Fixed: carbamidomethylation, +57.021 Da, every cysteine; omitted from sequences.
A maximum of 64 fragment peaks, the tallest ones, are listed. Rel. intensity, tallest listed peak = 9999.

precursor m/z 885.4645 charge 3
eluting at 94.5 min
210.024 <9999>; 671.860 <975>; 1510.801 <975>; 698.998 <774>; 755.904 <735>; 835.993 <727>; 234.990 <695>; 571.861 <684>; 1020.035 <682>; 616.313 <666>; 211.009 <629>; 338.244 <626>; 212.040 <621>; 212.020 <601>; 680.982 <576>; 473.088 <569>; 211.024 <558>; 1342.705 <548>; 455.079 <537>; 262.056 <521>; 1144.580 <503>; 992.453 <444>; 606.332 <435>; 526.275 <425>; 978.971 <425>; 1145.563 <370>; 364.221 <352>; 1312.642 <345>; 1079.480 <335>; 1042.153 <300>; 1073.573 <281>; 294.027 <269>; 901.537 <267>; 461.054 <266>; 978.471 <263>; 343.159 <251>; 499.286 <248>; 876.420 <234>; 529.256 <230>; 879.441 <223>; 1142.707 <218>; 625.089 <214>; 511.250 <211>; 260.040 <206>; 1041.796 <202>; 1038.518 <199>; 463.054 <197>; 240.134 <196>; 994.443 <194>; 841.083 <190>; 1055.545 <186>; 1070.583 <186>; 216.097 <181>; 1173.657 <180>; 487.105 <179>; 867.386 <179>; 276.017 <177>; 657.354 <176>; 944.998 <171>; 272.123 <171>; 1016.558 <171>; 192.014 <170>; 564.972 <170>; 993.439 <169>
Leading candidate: VKDMAAPGTSSVPAPTAGN[Deamidated]AEKLEIAK - 85%
Modifications: deamidation on N19
Formula: C114H192N30O40S
Calculated mass: 2653.3633 Da
Explained intensity: 19%
Backbone bonds with an ion: 7 of 26
Peak identities:
901.537	y8
1016.558	y9
1073.573	y10
1342.705	y13
671.860	y13++
1510.801	y15
755.904	y15++
1020.035	y21++
1055.545	y22++
616.313	b6
1144.580	b12
1312.642	b14
879.441	precursor-H2O+++

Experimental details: Species in the dataset: Homo sapiens and Mus musculus. Enzyme used for proteolysis: trypsin. Acquired on Q Exactive.